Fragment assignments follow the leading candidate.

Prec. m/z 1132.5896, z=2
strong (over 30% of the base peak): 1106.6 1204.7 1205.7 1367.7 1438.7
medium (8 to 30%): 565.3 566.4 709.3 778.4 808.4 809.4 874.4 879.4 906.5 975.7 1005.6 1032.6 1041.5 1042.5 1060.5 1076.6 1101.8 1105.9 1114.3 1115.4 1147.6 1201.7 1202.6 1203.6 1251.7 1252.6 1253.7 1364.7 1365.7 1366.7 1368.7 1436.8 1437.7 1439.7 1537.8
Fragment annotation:
b7-H2O	709.3
y8	778.4
b8-H2O	808.4
b9-H2O	879.4
y9	906.5
y20^2+	975.7
y10	1005.6
y21^2+	1032.6
b10-H2O	1042.5
b10	1060.5
y11	1076.6
y12	1147.6
y13	1204.7
y13 13C	1205.7
y14	1367.7
y14 13C	1368.7
y15	1438.7
y15 13C	1439.7
y16	1537.8
What it could be: {"SINPDEAVAYGAAVQAAILSGDK(+4.03)": "very strong"}
Formula: C98H154[2H]4N26O35 | Calculated monoisotopic mass: 2263.1634 Da | Mass error: +0.6 ppm | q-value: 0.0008 | Precursor neutral mass: 2263.165 Da

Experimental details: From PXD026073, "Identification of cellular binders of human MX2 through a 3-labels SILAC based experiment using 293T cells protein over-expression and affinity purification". The sample was sourced from Homo sapiens. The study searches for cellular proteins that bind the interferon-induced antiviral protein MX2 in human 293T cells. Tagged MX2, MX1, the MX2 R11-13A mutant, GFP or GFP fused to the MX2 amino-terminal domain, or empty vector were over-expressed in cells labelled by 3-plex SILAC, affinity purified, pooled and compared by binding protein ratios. Recorded for this sample: strain: 293T; material: cell lysate; extract: streptavidin affinity purification. For digestion, trypsin was used. Recorded on LTQ Orbitrap Velos. Fragment tolerance: 0.5 m/z.